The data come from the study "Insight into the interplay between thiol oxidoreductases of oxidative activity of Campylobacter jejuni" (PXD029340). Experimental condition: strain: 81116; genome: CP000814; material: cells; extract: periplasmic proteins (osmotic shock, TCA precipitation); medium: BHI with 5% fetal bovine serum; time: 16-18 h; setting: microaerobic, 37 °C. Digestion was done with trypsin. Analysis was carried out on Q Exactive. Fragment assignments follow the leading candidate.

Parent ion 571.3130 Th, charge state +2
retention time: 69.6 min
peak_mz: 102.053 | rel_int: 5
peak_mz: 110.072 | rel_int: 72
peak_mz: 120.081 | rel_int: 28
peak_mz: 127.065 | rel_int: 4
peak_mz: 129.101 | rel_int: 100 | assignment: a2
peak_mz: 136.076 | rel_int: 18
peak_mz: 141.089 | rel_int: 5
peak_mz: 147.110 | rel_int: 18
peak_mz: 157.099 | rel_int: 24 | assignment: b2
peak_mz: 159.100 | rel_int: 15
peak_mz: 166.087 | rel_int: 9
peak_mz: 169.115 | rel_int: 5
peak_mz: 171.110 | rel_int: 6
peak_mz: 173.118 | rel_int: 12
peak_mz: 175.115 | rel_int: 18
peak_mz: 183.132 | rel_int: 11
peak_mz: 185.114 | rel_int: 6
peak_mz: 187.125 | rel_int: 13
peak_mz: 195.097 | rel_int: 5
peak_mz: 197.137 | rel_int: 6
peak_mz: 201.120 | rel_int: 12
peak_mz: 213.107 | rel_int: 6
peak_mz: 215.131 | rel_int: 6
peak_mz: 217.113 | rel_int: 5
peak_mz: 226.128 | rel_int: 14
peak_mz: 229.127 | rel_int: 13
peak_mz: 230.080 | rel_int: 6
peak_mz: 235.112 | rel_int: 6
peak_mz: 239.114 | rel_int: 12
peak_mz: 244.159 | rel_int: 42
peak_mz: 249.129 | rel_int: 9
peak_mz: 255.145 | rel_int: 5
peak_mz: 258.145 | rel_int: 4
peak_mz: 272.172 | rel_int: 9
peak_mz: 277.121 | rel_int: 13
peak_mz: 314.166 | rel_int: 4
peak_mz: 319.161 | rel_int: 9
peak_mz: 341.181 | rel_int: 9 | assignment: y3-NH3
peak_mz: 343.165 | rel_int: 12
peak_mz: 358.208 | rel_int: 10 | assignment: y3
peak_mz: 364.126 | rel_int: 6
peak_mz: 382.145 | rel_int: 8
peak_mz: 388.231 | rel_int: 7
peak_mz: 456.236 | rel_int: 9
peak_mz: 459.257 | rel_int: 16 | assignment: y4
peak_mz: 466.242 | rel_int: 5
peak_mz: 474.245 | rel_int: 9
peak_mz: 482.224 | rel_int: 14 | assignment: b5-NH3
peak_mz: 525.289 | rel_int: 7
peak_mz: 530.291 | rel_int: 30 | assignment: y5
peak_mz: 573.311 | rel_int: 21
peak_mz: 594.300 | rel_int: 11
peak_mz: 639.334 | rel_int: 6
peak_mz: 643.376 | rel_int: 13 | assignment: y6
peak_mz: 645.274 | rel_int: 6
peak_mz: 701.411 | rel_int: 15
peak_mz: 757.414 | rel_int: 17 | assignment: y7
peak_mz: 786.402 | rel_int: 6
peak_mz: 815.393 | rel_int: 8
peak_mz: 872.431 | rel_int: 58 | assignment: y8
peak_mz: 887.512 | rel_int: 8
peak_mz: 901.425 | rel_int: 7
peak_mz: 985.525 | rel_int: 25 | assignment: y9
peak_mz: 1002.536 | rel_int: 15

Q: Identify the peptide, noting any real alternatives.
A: GVLDNLATNPK
Match probability: 0.99
Competing matches: nothing close